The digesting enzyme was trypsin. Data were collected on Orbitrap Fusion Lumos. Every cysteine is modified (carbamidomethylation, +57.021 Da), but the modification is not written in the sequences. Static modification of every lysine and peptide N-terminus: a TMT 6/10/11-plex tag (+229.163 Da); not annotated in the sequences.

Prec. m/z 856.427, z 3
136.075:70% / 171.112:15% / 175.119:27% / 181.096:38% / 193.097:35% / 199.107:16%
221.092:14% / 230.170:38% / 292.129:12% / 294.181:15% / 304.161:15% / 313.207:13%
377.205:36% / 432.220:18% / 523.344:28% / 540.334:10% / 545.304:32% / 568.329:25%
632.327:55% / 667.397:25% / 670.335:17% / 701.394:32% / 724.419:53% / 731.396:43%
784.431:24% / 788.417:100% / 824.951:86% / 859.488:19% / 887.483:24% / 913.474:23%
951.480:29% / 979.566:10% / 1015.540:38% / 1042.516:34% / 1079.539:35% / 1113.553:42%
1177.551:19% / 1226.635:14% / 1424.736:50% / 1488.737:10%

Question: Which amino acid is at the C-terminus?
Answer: Arginine, written R.

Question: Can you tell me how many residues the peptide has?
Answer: Peptide length = 21 residues.

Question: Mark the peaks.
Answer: 175.119 -> y1 +R, 304.161 -> y2 +E, 432.220 -> y3 +Q, 545.304 -> y4 +L, 701.394 -> y6 +GV, 1177.551 -> y10, 1488.737 -> y13 +PTL, 377.205 -> b1 +M[Oxidation], 632.327 -> b4 +PSA, 731.396 -> b5 +V, 788.417 -> b6 +G, 951.480 -> b7 +Y, 1079.539 -> b8 +Q, 784.431 -> y7-64, 913.474 -> y8-64, 1042.516 -> y9-64, 1113.553 -> y10-64, 1226.635 -> y11-64, 1424.736 -> y13-64, 568.329 -> b4-64, 667.397 -> b5-64, 724.419 -> b6-64, 887.483 -> b7-64, 1015.540 -> b8-64, 171.112 -> internal AV, 181.096 -> internal PT-18, 193.097 -> internal GY-28, 199.107 -> internal PT, 221.092 -> internal GY, 292.129 -> internal YQ, 136.075 -> imm Y, 230.170 -> tag ion

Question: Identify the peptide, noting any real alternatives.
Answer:
1. M[Oxidation]PSAVGYQPTLAEEM[Oxidation]GVLQER: 99%